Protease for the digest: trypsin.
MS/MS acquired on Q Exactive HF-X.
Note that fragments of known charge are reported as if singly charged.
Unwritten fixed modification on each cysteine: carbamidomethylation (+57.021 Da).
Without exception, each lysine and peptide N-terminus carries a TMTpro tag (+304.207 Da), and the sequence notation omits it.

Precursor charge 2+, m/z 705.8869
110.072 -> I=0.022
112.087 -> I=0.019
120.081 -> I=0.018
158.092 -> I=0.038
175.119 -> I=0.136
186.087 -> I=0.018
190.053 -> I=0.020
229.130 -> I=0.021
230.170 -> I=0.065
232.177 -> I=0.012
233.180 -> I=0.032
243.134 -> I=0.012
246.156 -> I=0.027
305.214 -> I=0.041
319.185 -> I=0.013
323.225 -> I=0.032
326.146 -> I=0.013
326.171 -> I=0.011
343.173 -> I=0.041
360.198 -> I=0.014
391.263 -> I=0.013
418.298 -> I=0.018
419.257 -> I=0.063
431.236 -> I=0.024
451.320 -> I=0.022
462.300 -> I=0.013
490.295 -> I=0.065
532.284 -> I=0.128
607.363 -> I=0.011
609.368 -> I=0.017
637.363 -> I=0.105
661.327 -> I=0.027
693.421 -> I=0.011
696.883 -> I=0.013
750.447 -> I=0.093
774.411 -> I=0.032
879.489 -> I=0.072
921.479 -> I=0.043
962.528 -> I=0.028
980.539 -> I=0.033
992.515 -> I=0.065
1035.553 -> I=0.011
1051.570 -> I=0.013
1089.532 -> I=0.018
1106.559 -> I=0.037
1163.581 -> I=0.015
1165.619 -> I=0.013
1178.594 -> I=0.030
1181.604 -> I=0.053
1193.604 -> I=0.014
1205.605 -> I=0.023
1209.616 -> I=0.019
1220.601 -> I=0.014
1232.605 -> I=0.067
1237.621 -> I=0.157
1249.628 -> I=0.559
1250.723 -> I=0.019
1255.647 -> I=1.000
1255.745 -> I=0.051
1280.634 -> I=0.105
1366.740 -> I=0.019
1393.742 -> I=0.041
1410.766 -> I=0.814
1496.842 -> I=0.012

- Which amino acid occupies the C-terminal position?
  Arginine, symbol R.

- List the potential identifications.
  {"NAFLETANAR": 0.99}

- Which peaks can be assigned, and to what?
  {"y1": 175.119, "y2": 246.156, "y3": 360.198, "y4": 431.236, "y5": 532.284, "y6": 661.327, "y7": 774.411, "y8": 921.479, "y9": 992.515, "b1": 419.257, "b2": 490.295, "b3": 637.363, "b4": 750.447, "b5": 879.489, "b6": 980.539, "b7": 1051.570, "b8": 1165.619, "y1-17": 158.092, "y2-17": 229.130, "y3-17": 343.173, "b6-18": 962.528, "a1": 391.263, "a2": 462.300, "a3": 609.368, "precursor-18^2+": 696.883, "precursor": 1410.766, "imm. R-17": 112.087, "imm. F": 120.081, "whole tag": 305.214}

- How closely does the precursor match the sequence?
  The calculated value is m/z 705.8867, and the resulting error is +0.3 ppm.

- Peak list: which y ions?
  y1, y2, y3, y4, y5, y6, y7, y8 and y9.

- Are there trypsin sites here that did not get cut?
  Missed sites: 0.

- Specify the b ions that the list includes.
  b1, b2, b3, b4, b5, b6, b7 and b8.